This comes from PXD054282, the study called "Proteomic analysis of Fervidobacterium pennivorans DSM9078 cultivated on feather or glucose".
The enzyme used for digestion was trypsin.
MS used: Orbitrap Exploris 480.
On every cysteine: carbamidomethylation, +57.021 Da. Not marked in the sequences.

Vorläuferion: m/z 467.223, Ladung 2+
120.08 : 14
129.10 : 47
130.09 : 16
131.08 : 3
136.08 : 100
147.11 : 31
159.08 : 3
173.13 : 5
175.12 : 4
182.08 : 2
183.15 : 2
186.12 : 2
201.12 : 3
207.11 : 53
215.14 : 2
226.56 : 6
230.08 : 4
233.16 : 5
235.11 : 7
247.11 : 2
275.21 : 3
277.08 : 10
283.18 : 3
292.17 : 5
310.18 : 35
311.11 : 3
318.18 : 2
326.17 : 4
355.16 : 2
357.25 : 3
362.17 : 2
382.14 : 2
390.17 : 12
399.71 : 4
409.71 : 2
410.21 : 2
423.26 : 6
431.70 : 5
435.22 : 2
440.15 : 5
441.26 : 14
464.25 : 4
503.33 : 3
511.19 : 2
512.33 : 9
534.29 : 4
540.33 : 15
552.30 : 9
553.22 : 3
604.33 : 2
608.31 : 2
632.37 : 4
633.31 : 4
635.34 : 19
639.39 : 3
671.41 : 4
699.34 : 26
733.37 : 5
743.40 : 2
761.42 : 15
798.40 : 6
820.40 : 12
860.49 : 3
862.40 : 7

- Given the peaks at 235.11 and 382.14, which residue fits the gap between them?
  Here the gap is 147.03, a match for methionine (M) with oxidation with its residue mass of 147.04.

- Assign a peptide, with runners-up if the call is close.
  AYM(+15.99)EIYK
Conf.: 0.99

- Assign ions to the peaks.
  129.10 (y1-H2O) | 130.09 (y1-NH3) | 136.08 (Imm-Y) | 147.11 (y1) | 207.11 (a2) | 235.11 (b2) | 277.08 (internal M(+15.99)E) | 292.17 (y2-H2O) | 310.18 (y2) | 311.11 (internal YM(+15.99)) | 382.14 (b3) | 390.17 (internal M(+15.99)EI) | 399.71 (y6-CH4SO++) | 423.26 (y3) | 431.70 (y6++) | 435.22 (p-CH4SO++) | 440.15 (internal YM(+15.99)E) | 511.19 (b4) | 534.29 (y4-H2O) | 552.30 (y4) | 635.34 (y5-CH4SO) | 699.34 (y5) | 798.40 (y6-CH4SO) | 862.40 (y6)

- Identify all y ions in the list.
  y1, y2, y3, y4, y5 and y6.

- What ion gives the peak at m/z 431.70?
  The ion at m/z 431.70 is y6++, corresponding to the last 6 residues (YMEIYK), charge 2+.

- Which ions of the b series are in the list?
  b2, b3 and b4.